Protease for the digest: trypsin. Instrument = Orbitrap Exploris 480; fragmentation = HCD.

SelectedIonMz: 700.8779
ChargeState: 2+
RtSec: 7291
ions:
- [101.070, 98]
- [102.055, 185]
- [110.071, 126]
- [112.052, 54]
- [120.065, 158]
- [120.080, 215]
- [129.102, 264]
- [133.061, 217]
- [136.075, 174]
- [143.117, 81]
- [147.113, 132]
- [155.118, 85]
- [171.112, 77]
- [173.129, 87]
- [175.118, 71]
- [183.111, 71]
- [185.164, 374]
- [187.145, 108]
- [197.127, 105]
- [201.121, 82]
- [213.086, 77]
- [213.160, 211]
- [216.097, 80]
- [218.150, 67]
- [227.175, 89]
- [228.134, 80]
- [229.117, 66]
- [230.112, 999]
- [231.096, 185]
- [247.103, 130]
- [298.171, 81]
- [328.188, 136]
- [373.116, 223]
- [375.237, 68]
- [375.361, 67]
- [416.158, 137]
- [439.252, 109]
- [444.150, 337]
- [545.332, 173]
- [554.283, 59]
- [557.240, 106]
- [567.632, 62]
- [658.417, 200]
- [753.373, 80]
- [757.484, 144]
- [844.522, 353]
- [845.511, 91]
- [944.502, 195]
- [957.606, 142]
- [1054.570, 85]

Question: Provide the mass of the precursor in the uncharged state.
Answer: Computed: 1399.741 Da. Method: (m/z − 1.00728) × 2.

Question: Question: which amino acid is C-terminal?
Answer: Arginine, i.e. R.

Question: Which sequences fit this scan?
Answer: {"(-17.03)-QM(+15.99)NALSVLGLLSR": "very strong"}

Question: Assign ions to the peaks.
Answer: 101.070 is imm Q | 175.118 is y1 | 373.116 is b3 | 375.237 is y3 | 416.158 is a4 | 444.150 is b4 | 545.332 is y5 | 557.240 is b5 | 658.417 is y6 | 757.484 is y7 | 844.522 is y8 | 957.606 is y9

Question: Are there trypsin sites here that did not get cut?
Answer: None present.

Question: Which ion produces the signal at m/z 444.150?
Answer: The identity of the m/z 444.150 peak is b4: the first 4 residues (QMNA), charge 1+.

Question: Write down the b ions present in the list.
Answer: b3, b4 and b5.

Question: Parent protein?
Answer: Uronate isomerase (uxaC, Q8A9J2, Bacteroides thetaiotaomicron), residues 393 to 405 (other genes whose proteins hold it: 3).